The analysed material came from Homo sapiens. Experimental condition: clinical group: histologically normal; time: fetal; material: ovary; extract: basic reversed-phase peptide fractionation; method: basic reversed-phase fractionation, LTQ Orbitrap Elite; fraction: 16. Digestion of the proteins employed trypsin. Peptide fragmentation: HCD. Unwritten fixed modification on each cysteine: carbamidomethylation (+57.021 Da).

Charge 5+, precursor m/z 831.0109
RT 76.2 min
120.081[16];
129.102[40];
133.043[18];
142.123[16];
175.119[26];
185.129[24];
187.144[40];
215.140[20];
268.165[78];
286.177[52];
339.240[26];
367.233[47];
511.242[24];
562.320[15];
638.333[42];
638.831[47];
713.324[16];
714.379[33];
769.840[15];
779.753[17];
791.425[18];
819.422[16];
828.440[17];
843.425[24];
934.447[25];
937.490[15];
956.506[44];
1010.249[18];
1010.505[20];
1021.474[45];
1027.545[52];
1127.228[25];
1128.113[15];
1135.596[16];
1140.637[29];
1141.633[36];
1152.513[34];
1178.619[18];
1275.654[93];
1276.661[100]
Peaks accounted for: Imm-C(cam) 133.043, y_1 175.119, a_2 187.144, b_2 215.140, y_8++ 511.242, y_4 562.320, y_11++ 713.324, y_6 819.422, y_7 934.447, y_8 1021.474, y_27+++ 1127.228, b_19++ 1128.113, y_9 1152.513, b_20++ 1178.619
Leading candidate: ITTDNKVIEEKN[Deamidated]ELIRDLETQIECLMSDQECVKR [0.45]; else ITTDN[Deamidated]KVIEEKNELIRDLETQIECLMSDQECVKR [0.40]; else anything else [0.15]
The fragments leave the site open.
Protein match: A-kinase anchor protein 9 (AKAP9, Q99996)